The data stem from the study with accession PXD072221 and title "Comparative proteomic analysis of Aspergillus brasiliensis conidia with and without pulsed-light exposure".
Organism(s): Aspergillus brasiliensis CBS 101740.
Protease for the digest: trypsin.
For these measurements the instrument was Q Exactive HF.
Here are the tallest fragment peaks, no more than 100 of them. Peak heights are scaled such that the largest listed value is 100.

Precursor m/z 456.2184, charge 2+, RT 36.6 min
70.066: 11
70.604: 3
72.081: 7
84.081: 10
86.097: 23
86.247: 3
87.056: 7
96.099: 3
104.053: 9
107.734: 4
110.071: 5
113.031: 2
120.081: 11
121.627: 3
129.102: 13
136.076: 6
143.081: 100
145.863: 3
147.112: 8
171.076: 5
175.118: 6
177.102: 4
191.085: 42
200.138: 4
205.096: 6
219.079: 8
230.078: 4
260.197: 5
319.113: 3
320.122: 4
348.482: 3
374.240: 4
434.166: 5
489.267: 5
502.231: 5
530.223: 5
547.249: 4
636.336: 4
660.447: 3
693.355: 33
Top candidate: SMGFDNLK
Probability correct: 99%
Competing matches: none close
Formula: C39H62N10O13S
Monoisotopic mass: 910.4219 Da
Error: +0.4 ppm
Bonds covered: 6 of 7
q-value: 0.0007
Organism: Aspergillus brasiliensis
Measured neutral mass: 910.422 Da
Peak assignments: 147.112 y1; 260.197 y2; 374.240 y3; 489.267 y4; 636.336 y5; 693.355 y6; 219.079 b2; 129.102 y1-H2O; 191.085 a2; 320.122 internal-GFD; 434.166 internal-GFDN; 84.081 imm(K-NH3); 86.097 imm(L/I); 87.056 imm(N); 104.053 imm(M); 120.081 imm(F)